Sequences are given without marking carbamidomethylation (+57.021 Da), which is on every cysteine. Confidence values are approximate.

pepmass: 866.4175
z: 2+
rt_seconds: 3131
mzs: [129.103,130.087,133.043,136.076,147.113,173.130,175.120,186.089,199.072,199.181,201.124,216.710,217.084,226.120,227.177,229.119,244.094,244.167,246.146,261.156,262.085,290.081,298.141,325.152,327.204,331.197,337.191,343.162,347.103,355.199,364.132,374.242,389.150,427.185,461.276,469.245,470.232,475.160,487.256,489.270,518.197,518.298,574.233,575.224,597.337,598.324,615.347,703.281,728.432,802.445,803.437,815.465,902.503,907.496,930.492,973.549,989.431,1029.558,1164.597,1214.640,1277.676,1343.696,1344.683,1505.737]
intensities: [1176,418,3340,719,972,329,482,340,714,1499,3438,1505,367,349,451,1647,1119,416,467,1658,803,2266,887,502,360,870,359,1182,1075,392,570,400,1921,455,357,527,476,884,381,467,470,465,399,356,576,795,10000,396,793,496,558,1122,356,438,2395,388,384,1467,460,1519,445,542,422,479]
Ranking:
- DICEGQVN[Deamidated]SLPGSINK (confident, 99%)
Chemical formula: C71H118N20O28S | Cleavages seen: 13 of 15 | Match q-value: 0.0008 | Taxon: Mus musculus | Order not fixed by the main ion series: D1-I2, G5-Q6
What each peak is: 615.347 -> y6 | 201.124 -> a2 | 133.043 -> immonium C(cam) | 930.492 -> y9 | 290.081 -> int. CE | 389.150 -> b3 | 261.156 -> y2 | 229.119 -> b2 | 1214.640 -> y12 | 1029.558 -> y10 | 343.162 -> int. QVN[Deamidated] | 129.103 -> y1-H2O | 815.465 -> y8 | 347.103 -> int. CEG | 147.113 -> y1 | 475.160 -> int. CEGQ | 262.085 -> int. CE-CO | 598.324 -> y6-NH3 | 728.432 -> y7 | 597.337 -> y6-H2O | 1343.696 -> y13 | 469.245 -> int. PGSIN | 518.197 -> b4 | 518.298 -> y5 | 130.087 -> y1-NH3 | 374.242 -> y3 | 703.281 -> b6 | 355.199 -> int. SLPG | 461.276 -> y4 | 186.089 -> int. GQ

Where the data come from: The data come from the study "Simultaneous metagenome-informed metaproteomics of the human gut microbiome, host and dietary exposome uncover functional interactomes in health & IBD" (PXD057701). Species listed for the study: Homo sapiens and Mus musculus. The digestion used trypsin. Fragmented using HCD.